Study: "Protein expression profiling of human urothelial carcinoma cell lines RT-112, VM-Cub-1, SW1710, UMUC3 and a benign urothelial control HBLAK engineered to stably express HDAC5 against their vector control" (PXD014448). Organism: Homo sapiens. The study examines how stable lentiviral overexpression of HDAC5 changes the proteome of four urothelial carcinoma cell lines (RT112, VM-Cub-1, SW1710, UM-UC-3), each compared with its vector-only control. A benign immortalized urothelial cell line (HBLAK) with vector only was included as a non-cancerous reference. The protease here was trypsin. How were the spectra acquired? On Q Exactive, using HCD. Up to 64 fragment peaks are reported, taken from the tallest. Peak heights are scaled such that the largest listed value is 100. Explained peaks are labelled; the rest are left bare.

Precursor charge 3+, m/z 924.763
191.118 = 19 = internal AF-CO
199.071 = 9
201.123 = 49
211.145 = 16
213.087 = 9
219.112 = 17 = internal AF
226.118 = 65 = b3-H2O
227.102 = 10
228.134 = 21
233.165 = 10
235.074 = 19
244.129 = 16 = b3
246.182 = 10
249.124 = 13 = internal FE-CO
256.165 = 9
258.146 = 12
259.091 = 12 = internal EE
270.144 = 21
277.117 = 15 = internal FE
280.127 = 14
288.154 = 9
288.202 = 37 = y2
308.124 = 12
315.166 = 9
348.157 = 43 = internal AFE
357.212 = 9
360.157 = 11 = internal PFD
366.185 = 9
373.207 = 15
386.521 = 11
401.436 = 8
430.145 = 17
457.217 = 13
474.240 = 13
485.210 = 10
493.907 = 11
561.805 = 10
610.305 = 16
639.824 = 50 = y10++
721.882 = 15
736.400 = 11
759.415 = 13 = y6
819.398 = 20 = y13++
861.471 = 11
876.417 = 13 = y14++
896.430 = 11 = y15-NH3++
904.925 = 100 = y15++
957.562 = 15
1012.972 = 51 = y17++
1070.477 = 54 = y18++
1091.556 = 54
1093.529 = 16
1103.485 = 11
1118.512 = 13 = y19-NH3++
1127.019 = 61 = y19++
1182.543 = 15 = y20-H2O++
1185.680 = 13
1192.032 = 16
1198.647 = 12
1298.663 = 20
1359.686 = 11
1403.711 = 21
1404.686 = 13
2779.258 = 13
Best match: ATAFELDTDGNPFDQDIYGREELR
Probability correct: 0.90
Modifications: none | Molecular formula: C120H178N32O44 | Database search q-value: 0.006 | From protein: Serpin H1 (SERPINH1, P50454) | Location: 354-377 | Protein's organism: Homo sapiens | Peptide ends: one end was not made by the enzyme | Residues the ladder does not order: A1-A3, F4-E5, T8-D9, P12-D14, Q15-Y18, G19-E22, L23-R24